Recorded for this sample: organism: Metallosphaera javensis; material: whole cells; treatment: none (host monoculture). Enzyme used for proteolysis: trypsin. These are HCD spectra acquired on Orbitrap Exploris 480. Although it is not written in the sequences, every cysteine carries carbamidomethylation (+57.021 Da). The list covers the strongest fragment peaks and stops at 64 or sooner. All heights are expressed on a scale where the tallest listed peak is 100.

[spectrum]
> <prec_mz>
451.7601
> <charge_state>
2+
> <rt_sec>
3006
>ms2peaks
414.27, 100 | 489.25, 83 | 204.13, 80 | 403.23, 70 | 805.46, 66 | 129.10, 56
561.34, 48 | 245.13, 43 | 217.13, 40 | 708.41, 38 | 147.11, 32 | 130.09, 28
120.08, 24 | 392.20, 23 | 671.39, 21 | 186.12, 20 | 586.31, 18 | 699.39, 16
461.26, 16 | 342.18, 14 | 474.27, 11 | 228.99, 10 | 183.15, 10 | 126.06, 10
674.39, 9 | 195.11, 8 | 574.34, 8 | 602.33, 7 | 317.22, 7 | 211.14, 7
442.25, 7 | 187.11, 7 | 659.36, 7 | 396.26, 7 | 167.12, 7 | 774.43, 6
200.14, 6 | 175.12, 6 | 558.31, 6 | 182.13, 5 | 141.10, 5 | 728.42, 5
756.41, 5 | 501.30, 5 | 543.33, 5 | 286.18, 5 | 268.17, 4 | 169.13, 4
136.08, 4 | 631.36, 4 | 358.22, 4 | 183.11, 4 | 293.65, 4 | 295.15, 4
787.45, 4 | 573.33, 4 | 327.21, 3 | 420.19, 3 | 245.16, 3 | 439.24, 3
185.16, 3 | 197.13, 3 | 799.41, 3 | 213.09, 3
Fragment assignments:
* 147.11 = y1 +K
* 204.13 = y2 +G
* 317.22 = y3 +I
* 414.27 = y4 +P
* 561.34 = y5 +F
* 708.41 = y6 +F
* 805.46 = y7 +P
* 403.23 = y7²⁺
* 195.11 = b2 +PP
* 342.18 = b3 +F
* 489.25 = b4 +F
* 586.31 = b5 +P
* 699.39 = b6 +I
* 756.41 = b7 +G
* 129.10 = y1-H2O
* 130.09 = y1-NH3
* 186.12 = y2-H2O
* 187.11 = y2-NH3
* 396.26 = y4-H2O
* 167.12 = a2
* 461.26 = a4
* 558.31 = a5
* 671.39 = a6
* 728.42 = a7
* 183.15 = internal PI-CO
* 211.14 = internal PI
* 217.13 = internal PF-CO
* 245.13 = internal PF
* 268.17 = internal PIG
* 358.22 = internal FPI
* 392.20 = internal PFF
* 602.33 = internal PFFPI
* 659.36 = internal PFFPIG
* 120.08 = imm F
Possible peptides: {"PPFFPIGK": 0.99}
Mods: none; Bonds covered: 7 of 7; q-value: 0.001; Termini: one end was not made by the enzyme; Order not shown by the fragments: none